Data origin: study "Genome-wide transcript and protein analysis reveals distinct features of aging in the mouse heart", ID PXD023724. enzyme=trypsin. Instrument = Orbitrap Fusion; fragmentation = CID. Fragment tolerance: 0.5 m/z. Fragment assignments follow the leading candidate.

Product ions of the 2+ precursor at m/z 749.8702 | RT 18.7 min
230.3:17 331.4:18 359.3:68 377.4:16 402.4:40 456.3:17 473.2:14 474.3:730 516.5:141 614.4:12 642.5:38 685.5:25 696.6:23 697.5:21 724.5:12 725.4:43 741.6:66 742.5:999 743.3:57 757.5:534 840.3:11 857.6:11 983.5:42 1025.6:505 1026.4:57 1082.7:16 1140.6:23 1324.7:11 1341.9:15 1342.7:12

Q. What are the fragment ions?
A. {"359.3": "b_1", "456.3": "b_2-H2O", "474.3": "b_2", "516.5": "y_4", "642.5": "b_4", "724.5": "y_6-H2O", "725.4": "y_6-NH3", "742.5": "y_6", "743.3": "y_6 13C", "757.5": "b_5", "983.5": "b_7", "1025.6": "y_9", "1026.4": "y_9 13C", "1082.7": "b_8", "1140.6": "y_10", "1324.7": "b_10"}

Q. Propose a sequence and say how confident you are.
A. [TMT6plex]-EDPADPEVNQR
How sure: high, 99%
Alternatives: none in contention

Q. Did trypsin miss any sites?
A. Missed cleavages: none.

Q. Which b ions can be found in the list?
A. b1, b2, b4, b5, b7, b8 and b10.

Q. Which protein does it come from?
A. KN motif and ankyrin repeat domain-containing protein 2 (Kank2, Q8BX02), residues 480 to 490.

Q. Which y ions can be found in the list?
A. y4, y6, y9 and y10.